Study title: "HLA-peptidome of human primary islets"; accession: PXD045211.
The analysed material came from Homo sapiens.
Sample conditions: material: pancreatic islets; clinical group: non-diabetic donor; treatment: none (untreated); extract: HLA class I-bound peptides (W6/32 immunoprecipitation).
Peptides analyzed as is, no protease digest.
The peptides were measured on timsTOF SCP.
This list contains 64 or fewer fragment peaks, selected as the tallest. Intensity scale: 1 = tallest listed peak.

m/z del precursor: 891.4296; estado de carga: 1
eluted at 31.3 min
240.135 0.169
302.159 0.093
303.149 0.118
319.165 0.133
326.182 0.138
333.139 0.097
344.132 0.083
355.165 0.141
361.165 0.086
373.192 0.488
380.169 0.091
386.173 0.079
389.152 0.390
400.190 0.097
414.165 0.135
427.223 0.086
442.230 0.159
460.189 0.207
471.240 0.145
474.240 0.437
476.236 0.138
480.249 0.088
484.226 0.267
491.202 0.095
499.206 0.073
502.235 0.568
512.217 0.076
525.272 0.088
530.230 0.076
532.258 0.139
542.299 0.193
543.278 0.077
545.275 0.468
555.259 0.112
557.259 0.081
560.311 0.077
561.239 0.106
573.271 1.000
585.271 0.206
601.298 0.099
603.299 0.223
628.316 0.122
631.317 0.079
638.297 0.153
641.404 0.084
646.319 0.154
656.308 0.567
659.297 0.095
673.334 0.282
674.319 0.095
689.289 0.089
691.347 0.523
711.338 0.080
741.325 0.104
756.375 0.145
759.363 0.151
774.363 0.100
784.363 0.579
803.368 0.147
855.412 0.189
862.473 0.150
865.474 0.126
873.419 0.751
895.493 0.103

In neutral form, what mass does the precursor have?
The m/z less the proton mass (1.00728), all multiplied by 1, is 890.422 Da.

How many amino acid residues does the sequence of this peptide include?
9 residues.

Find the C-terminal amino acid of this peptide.
Residue: alanine (A).

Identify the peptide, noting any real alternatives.
AEMGLATQA
Confidence in the match: confident

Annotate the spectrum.
319.165 y3+, 560.311 y6+, 691.347 y7+, 389.152 b4+, 502.235 b5+, 573.271 b6+, 674.319 b7+, 542.299 y6-H2O+, 543.278 y6-NH3+, 673.334 y7-H2O+, 803.368 y8-NH3+, 484.226 b5-H2O+, 555.259 b6-H2O+, 656.308 b7-H2O+, 784.363 b8-H2O+, 474.240 a5+, 545.275 a6+, 646.319 a7+, 873.419 precursor-H2O+, 302.159 int MGL, 373.192 int MGLA

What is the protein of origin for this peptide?
Protein transport protein Sec16A (SEC16A, O15027), residues 1814 to 1822.

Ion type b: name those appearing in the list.
b4, b5, b6 and b7.

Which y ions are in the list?
y3, y6 and y7.